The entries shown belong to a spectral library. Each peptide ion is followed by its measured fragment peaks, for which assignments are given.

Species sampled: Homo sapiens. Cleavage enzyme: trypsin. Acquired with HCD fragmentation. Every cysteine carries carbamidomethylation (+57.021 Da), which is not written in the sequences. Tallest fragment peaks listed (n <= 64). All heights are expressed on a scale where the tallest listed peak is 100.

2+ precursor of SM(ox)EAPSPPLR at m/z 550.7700
[118.150, 2]
[129.102, 4]
[136.038, 4]
[143.081, 4]
[149.044, 6]
[153.064, 2]
[154.049, 18]
[167.055, 3]
[171.075, 6] <b2-CH4SO>
[175.118, 6] <y1>
[187.072, 2]
[200.036, 5]
[218.046, 3]
[221.083, 36]
[225.041, 18]
[227.021, 3]
[235.072, 28] <b2>
[239.074, 3]
[239.094, 33]
[240.094, 4]
[244.163, 3]
[277.084, 3] <internal M(ox)E>
[284.009, 3]
[284.756, 2]
[289.160, 11]
[295.100, 13]
[299.060, 15]
[300.116, 11] <b3-CH4SO>
[330.948, 5]
[364.114, 24] <b3>
[369.119, 11]
[370.127, 3]
[371.154, 14] <b4-CH4SO>
[435.151, 7] <b4>
[438.895, 6]
[460.327, 3]
[465.280, 5] <y4-NH3>
[482.307, 15] <y4>
[506.976, 4]
[558.818, 3]
[569.339, 4] <y5>
[625.420, 3]
[666.388, 100] <y6>
[737.426, 13] <y7>
[744.930, 4]
[866.467, 18] <y8>
Match confidence: almost certain, 99%

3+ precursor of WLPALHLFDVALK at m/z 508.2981
[102.055, 14]
[110.072, 47] <imm(H)>
[120.081, 42] <imm(F)>
[129.102, 54] <y1-H2O>
[130.065, 49]
[130.086, 55] <y1-NH3>
[132.081, 20]
[136.076, 36]
[141.102, 28]
[144.081, 16]
[147.113, 45] <y1>
[157.134, 18]
[159.077, 12]
[159.092, 56] <imm(W)>
[169.098, 52]
[170.061, 36]
[175.119, 31]
[183.150, 11]
[185.129, 15]
[187.071, 9]
[187.087, 34]
[196.113, 9]
[200.144, 61]
[210.026, 13]
[210.128, 5]
[214.086, 13]
[223.155, 14]
[227.155, 24]
[251.150, 31]
[255.150, 96]
[260.197, 31] <y2>
[272.176, 100] <a2>
[273.120, 9]
[282.181, 16] <internal LPA>
[283.144, 12]
[286.140, 9] <internal DVA>
[300.159, 14]
[322.187, 8] <internal ALH>
[331.233, 13] <y3>
[350.182, 9]
[376.188, 11] <internal LFD>
[391.245, 16]
[397.714, 23]
[403.230, 16]
[419.242, 21] <internal PALH>
[430.303, 20] <y4>
[442.230, 8]
[471.776, 24] <y8^2>
[474.266, 8]
[504.333, 8]
[513.246, 9] <internal HLFD>
[532.328, 18] <internal PALHL>
[545.331, 8] <y5>
[623.315, 33]
[683.353, 14]
[692.397, 19] <y6>
[752.359, 11]
[794.422, 24]
[796.432, 15]
[805.481, 23] <y7>
[853.404, 15]
[893.489, 11]
[942.542, 21] <y8>
[964.520, 18]
Match confidence: almost certain, 99%